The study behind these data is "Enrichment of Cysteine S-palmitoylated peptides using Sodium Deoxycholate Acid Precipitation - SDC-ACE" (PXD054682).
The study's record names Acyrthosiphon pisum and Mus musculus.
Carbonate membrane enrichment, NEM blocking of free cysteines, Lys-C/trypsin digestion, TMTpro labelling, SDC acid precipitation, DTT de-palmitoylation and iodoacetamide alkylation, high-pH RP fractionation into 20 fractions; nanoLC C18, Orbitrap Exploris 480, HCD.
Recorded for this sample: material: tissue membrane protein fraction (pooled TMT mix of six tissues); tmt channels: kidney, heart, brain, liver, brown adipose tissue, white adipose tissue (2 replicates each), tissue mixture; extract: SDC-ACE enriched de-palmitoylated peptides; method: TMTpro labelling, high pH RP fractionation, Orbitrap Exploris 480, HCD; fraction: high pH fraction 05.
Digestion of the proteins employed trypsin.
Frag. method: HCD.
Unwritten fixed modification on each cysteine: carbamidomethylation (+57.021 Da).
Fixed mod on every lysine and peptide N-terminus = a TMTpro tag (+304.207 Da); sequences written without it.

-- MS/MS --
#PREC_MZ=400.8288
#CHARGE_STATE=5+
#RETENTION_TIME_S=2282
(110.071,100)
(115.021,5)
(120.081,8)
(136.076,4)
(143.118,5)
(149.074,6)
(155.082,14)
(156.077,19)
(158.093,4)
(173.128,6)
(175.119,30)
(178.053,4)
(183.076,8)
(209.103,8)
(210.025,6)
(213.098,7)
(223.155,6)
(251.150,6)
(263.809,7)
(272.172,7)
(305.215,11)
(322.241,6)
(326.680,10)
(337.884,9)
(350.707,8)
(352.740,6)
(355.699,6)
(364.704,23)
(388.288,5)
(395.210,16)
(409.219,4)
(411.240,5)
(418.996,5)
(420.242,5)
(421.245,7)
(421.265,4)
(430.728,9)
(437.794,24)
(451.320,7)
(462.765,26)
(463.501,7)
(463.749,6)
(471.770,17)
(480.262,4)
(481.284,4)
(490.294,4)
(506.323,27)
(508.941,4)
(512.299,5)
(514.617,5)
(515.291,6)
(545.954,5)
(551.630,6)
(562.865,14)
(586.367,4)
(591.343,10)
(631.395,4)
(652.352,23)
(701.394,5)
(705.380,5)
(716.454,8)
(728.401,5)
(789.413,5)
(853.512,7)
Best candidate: QGTHITVVAHSRPVGH
Confidence in the match: confident
Not ruled out: none
PTMs: only the fixed ones
Chemical formula: C81[13C]7H143N27[15N]2O24
Monoisotopic mass: 1999.1036 Da
Mass error: +2.0 ppm
Bond coverage: 12 of 15
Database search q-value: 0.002
From protein: Pyruvate dehydrogenase E1 component subunit beta, mitochondrial (Pdhb, Q9D051)
Position in protein: 233-248
Organism: Mus musculus
Measured neutral mass: 1999.108 Da
Residues whose order the peaks leave open: Q1-G2, S11-R12, P13-V14
Labelled peaks: 156.077 y1+, 213.098 y2+, 409.219 y4+, 652.352 y6+, 326.680 y6++, 789.413 y7+, 395.210 y7++, 263.809 y7+++, 430.728 y8++, 480.262 y9++, 490.294 b2+, 591.343 b3+, 728.401 b4+, 364.704 b4++, 421.245 b5++, 471.770 b6++, 355.699 b4-H2O++, 462.765 b6-H2O++, 512.299 b7-H2O++, 209.103 int. AH, 223.155 int. HI-CO, 251.150 int. HI, 110.071 immonium H, 305.215 tag ion